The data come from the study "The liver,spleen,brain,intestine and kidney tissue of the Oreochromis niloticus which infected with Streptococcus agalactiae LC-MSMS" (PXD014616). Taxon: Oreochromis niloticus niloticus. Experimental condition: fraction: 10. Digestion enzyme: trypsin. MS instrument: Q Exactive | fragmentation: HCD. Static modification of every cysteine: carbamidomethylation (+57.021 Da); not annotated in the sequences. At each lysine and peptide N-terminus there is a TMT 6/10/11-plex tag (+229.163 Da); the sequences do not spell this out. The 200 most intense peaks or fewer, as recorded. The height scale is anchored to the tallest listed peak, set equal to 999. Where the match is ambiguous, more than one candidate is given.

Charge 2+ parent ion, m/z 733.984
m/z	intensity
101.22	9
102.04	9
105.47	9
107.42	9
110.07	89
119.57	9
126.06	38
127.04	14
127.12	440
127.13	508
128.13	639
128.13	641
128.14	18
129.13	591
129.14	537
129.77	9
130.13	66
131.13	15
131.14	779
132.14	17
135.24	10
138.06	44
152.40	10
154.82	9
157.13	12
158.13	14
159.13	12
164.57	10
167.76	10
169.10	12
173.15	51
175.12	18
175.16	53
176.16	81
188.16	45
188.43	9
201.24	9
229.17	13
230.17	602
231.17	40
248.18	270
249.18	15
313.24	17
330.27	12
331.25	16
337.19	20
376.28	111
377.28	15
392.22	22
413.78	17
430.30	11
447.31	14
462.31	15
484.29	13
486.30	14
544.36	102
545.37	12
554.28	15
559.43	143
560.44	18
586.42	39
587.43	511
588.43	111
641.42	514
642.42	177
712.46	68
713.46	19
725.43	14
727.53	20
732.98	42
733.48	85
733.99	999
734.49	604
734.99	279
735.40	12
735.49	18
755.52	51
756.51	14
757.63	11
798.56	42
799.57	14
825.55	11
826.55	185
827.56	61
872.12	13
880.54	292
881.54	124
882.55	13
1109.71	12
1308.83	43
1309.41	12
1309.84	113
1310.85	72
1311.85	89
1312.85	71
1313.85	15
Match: KPAAPPAK (almost certain)
Mods: only the fixed ones | Chemical formula: C60[13C]12H122N13[15N]3O15 | Calculated mass: 1465.9589 Da | Order taken from the database: P2-A3
Assigned peaks: 127.12 = reporter, 127.13 = reporter, 128.13 = reporter, 128.13 = reporter, 128.14 = reporter, 129.13 = reporter, 129.14 = reporter, 130.13 = reporter, 131.13 = reporter, 131.14 = reporter, 132.14 = reporter isotope, 169.10 = internal PA, 230.17 = tag ion, 231.17 = tag ion isotope, 337.19 = internal PAAP, 376.28 = y1, 377.28 = y1 isotope, 413.78 = b4^2+, 447.31 = y2, 462.31 = b5^2+, 544.36 = y3, 545.37 = y3 isotope, 559.43 = a1, 560.44 = a1 isotope, 587.43 = b1, 588.43 = b1 isotope, 641.42 = y4, 642.42 = y4 isotope, 712.46 = y5, 713.46 = y5 isotope, 727.53 = a3, 733.99 = precursor^2+, 734.49 = precursor^2+ isotope, 734.99 = precursor^2+ 2nd isotope, 735.49 = precursor^2+ 3rd isotope, 755.52 = b3, 798.56 = a4, 799.57 = a4 isotope, 826.55 = b4, 827.56 = b4 isotope, 880.54 = y7, 881.54 = y7 isotope, 882.55 = y7 2nd isotope